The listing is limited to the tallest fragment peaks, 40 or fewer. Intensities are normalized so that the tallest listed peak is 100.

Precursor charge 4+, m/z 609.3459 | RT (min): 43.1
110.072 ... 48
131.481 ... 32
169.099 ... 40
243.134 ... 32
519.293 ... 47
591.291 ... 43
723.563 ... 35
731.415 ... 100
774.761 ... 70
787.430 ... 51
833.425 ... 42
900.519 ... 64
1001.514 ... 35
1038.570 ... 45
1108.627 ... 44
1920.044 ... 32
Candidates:
* LETGRFEPALVLAHLDALALER (90%)
Mods: none
Molecular formula: C110H180N30O32
Monoisotopic mass: 2433.3380 Da
Error: +6.8 ppm
Backbone bonds with an ion: 7 of 21
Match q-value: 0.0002
From protein: histidine kinase (C3Y92_13090, A0A4P6I2P5)
Precursor neutral mass: 2433.354 Da
Order not shown by the fragments: L1-E2, T3-E7, P8-A9, L10-L12, D16-R22
Assignments:
110.072 ... 48 (imm H)
131.481 ... 32 (unassigned)
169.099 ... 40 (internal-PA)
243.134 ... 32 (b2)
519.293 ... 47 (y9++)
591.291 ... 43 (unassigned)
723.563 ... 35 (unassigned)
731.415 ... 100 (y20+++)
774.761 ... 70 (unassigned)
787.430 ... 51 (y7)
833.425 ... 42 (b7)
900.519 ... 64 (y8)
1001.514 ... 35 (b9)
1038.570 ... 45 (unassigned)
1108.627 ... 44 (y10)
1920.044 ... 32 (unassigned)

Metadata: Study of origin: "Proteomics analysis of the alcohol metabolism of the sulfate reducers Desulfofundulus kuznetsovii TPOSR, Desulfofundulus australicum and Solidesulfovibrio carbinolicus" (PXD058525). Sample conditions: material: cells; genotype: wild type; treatment: electron donor: ethanol; dose: 20 mM; medium: sulfate basal medium with cobalt and vitamin B12; time: mid-exponential phase. Enzymatic digestion was performed using trypsin. Spectra were recorded on Orbitrap Exploris 480 using HCD fragmentation.